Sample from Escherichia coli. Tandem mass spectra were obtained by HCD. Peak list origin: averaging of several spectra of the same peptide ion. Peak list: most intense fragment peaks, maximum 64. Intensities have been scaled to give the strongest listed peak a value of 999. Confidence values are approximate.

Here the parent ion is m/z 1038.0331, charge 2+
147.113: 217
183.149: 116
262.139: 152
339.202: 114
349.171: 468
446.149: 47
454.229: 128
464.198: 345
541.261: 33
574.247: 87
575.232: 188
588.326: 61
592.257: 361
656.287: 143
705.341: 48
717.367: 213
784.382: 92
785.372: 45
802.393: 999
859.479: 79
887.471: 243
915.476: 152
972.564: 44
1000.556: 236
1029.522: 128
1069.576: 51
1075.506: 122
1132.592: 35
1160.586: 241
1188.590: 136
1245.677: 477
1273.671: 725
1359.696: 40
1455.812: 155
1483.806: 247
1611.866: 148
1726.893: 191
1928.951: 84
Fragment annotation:
ion	m/z
y1+	147.11
y2+	262.14
PIQ internal	339.20
y3+	349.17
QDSD internal	446.15
PIQD internal	454.23
y4+	464.20
PIQDS internal	541.26
y5-H2O+	574.25
y5-NH3+	575.23
b5+	588.33
y5+	592.26
PIQDSD internal	656.29
y6+	705.34
b6+	717.37
y7-H2O+	784.38
y7-NH3+	785.37
y7+	802.39
a8+	859.48
b8+	887.47
y8+	915.48
a9+	972.56
b9+	1000.56
parent-NH3++	1029.52
y9+	1075.51
a10+	1132.59
b10+	1160.59
y10+	1188.59
a11+	1245.68
b11+	1273.67
a13+	1455.81
b13+	1483.81
b14+	1611.87
b15+	1726.89
b17+	1928.95
Candidate sequences:
- RAFNVEGILC[Carbamidomethyl]LPIQDSDK (firm)
Monoisotopic mass: 2074.0517 Da | Matched intensity: 97% | Source protein: Acetolactate synthase isozyme 1 small subunit (ilvN, P0ADF8) | Protein's organism: Escherichia coli | Stretches of unproven order: R1-V5, G7-I8